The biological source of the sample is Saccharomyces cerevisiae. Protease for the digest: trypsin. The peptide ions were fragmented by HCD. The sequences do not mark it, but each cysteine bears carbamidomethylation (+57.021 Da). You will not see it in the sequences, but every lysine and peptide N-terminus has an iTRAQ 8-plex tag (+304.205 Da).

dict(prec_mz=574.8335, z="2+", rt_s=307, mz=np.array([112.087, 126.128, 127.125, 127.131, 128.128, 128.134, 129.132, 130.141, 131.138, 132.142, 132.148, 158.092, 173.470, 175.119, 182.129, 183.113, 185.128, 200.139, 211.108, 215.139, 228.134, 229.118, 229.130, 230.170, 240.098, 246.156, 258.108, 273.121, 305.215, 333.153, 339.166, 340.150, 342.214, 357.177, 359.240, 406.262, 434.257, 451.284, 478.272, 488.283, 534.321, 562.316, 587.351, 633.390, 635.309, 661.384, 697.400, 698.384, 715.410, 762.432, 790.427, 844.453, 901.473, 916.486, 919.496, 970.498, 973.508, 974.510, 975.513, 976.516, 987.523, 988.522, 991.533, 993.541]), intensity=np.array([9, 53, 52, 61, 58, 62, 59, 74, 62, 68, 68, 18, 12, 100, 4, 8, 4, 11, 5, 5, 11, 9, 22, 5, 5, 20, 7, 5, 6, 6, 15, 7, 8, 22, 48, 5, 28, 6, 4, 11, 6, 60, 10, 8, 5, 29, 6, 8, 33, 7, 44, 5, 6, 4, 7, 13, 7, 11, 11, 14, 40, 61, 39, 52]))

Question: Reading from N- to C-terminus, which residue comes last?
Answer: Residue: arginine (R).

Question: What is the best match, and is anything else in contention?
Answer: EQVEIAR
How sure: 0.99
Not ruled out: none

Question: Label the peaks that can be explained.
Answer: 175.119 y(1), 562.316 b(2), 359.240 y(3), 790.427 b(4), 715.410 y(6), 661.384 b(3), 434.257 b(1), 229.130 y(2)-17, 357.177 QVE internal, 246.156 y(2), 158.092 y(1)-17, 339.166 QVE-18 internal, 488.283 y(4), 587.351 y(5), 112.087 R-17 immonium, 698.384 y(6)-17, 633.390 a(3), 342.214 y(3)-17, 762.432 a(4), 534.321 a(2), 697.400 y(6)-18, 305.215 cleaved tag, 406.262 a(1)